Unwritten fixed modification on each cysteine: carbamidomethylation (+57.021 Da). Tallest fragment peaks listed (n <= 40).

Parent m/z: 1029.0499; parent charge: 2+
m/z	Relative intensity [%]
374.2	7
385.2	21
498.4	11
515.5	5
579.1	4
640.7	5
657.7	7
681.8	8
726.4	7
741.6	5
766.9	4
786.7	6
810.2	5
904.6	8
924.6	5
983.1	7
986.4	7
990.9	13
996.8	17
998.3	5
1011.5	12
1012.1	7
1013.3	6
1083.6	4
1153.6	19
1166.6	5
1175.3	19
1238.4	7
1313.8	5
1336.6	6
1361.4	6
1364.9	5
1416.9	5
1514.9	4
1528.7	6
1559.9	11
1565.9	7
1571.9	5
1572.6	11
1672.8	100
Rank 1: [Acetyl]-GLIEIISNAAEYENIPIR
How sure: 0.40
Labelled peaks: 385.2: y3, 498.4: y4, 741.6: y6, 904.6: y7, 1153.6: b11, 1175.3: y10, 1559.9: b14, 1672.8: b15

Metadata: Sample species: Homo sapiens. Sample conditions: strain: MCF-7; material: cells; extract: immunoprecipitate, in-gel trypsin digest. Proteolysis was carried out with trypsin. Low-resolution MS/MS; allow 0.5 m/z on fragment masses.